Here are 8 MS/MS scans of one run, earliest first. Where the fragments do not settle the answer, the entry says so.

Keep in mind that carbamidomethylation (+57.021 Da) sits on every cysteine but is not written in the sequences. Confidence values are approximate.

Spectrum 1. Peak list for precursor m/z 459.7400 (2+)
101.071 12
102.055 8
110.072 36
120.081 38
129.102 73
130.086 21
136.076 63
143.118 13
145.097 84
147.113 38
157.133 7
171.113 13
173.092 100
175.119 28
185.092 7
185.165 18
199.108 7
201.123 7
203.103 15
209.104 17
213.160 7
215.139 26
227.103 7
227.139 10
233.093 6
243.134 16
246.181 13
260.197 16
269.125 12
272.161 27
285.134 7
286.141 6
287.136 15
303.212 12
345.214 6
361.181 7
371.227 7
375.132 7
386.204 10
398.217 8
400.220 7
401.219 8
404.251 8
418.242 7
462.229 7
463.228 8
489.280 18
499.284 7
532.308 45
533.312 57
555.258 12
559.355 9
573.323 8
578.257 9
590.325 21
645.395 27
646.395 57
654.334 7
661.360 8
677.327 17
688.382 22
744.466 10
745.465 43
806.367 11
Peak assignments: no assignments
Call: not identified
A peptide near this m/z would explain some peaks: TAVLGASAVK [z=2] - 147.113 y1, 173.092 b2, 246.181 y2, 272.161 b3, 404.251 y4, 532.308 y6, 645.395 y7, 744.466 y8

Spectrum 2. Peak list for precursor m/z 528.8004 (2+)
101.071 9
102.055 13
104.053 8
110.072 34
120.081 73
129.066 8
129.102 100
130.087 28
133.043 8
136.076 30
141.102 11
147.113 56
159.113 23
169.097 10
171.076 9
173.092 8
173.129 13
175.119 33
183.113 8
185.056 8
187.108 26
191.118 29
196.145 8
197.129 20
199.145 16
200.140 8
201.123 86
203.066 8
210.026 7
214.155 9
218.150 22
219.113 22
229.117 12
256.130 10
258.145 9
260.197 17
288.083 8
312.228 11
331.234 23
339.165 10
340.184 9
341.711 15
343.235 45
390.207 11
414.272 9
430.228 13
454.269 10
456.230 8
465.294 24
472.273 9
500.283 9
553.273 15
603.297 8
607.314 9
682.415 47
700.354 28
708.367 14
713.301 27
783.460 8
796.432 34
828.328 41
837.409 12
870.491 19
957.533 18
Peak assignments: 147.113 y1 +K, 343.235 y3 +PV, 472.273 y4 +E, 682.415 y6 +PI, 341.711 y6²⁺, 783.460 y7 +T, 870.491 y8 +S, 957.533 y9 +S, 187.108 b2 +VS, 129.102 y1-H2O, 130.087 y1-NH3, 454.269 y4-H2O, 169.097 b2-H2O, 256.130 b3-H2O, 159.113 a2, 102.055 imm(E)
Call: VSSTPIEPVK
P(correct): 99%
PTMs: none
Formula: C47H81N11O16
Explained intensity: 34%

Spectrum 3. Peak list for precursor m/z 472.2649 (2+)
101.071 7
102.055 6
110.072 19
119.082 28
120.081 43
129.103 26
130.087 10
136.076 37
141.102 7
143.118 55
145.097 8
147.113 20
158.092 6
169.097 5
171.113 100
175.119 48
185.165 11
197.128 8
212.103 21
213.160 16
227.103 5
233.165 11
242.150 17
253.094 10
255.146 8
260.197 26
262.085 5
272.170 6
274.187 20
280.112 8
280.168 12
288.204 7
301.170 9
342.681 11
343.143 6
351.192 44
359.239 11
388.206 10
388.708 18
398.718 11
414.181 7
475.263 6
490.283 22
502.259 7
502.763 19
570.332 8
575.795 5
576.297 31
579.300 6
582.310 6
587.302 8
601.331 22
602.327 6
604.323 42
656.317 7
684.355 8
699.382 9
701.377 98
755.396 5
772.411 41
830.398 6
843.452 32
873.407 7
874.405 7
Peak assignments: no assignments
Call: unknown

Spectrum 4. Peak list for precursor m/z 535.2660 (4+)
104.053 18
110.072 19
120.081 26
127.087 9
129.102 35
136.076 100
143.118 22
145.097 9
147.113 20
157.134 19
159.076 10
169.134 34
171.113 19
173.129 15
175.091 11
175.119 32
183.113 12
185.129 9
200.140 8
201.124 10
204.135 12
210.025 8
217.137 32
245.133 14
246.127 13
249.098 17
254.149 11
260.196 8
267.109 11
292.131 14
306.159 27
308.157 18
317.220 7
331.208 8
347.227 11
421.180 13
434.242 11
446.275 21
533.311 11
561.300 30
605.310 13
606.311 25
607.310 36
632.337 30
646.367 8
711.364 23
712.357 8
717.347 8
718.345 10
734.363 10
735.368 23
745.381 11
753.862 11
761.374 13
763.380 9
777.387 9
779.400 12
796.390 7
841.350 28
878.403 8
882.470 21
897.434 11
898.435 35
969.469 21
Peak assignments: no assignments
Call: no peptide assigned

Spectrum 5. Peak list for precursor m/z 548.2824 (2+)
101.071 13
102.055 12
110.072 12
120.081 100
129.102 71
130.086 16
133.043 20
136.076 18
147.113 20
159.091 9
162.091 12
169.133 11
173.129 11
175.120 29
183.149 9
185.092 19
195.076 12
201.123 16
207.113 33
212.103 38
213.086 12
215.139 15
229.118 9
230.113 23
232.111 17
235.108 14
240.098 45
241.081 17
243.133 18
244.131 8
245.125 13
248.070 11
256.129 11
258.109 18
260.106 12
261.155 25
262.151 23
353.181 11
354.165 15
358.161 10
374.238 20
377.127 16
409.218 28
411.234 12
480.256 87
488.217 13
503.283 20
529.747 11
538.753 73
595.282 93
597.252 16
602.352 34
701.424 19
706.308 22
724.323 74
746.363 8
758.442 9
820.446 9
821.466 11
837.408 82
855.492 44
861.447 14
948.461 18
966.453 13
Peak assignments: 147.113 y1 +K, 261.155 y2 +N, 374.238 y3 +I, 503.283 y4 +E, 602.352 y5 +V, 701.424 y6 +V, 861.447 y7 +C, 235.108 b2 +FS, 129.102 y1-H2O, 130.086 y1-NH3, 244.131 y2-NH3, 377.127 b3-H2O, 207.113 a2, 488.217 int(CVVE), 102.055 imm(E), 120.081 imm(F), 133.043 imm(C(cam))
Call: FSCVVEINK
P(correct): 90%
PTMs: only the fixed ones
Formula: C48H78N12O15S
Explained intensity: 29%

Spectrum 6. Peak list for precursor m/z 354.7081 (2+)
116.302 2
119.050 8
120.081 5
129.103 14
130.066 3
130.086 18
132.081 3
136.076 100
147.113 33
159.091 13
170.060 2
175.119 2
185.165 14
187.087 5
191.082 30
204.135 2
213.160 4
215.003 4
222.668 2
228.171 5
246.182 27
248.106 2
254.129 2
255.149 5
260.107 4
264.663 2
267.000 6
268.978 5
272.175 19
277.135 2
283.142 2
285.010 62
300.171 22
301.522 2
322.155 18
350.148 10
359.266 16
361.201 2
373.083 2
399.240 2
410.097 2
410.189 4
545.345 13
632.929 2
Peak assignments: no assignments
Call: no confident match

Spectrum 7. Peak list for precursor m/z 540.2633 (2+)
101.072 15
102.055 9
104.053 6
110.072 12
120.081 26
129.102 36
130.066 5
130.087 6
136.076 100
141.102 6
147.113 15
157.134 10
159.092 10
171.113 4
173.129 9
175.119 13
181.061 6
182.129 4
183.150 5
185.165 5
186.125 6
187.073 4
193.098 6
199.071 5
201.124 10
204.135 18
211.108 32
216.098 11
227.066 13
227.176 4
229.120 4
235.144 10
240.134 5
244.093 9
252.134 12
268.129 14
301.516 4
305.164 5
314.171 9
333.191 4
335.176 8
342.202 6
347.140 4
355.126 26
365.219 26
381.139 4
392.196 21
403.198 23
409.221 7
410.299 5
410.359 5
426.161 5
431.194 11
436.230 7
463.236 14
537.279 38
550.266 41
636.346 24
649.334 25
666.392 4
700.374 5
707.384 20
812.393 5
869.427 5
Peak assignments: 175.119 y1 +R, 436.230 y3 +NF, 537.279 y4 +T, 636.346 y5 +V, 707.384 y6 +A, 305.164 y2-NH3, 409.221 y7-H2O²⁺, 227.066 b2-H2O, 355.126 b3-H2O, 426.161 b4-H2O, 102.055 a1, 101.072 imm(Q), 120.081 imm(F)
Call: EDQAVTNFR
P(correct): 90%
PTMs: none
Formula: C45H70N14O17
Explained intensity: 25%

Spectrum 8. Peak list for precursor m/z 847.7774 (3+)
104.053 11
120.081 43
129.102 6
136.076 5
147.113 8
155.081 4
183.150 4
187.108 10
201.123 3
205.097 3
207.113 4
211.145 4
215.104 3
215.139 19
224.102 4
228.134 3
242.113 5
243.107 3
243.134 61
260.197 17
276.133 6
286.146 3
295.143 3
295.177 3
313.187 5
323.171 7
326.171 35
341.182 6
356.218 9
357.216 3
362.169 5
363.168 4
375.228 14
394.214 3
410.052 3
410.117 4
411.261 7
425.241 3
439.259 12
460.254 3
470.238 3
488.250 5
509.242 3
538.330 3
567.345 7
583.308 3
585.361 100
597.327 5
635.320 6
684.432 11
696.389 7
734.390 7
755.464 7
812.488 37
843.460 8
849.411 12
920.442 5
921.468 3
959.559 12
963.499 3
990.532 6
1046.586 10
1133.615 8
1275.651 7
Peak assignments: no assignments
Call: not identified

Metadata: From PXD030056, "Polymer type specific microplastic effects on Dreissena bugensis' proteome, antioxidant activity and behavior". Sample from Dreissena rostriformis bugensis. Digestive gland lysed in urea/thiourea/CHAPS buffer, sonicated, reduced, alkylated and trypsin-digested in solution; nano-LC on PepMap C18 (50 cm) with 170 min gradient; Q Exactive HF-X data-dependent acquisition, top 15. Conditions of this sample: material: digestive gland. Enzyme used for proteolysis: trypsin. The peptides were measured on Q Exactive HF-X.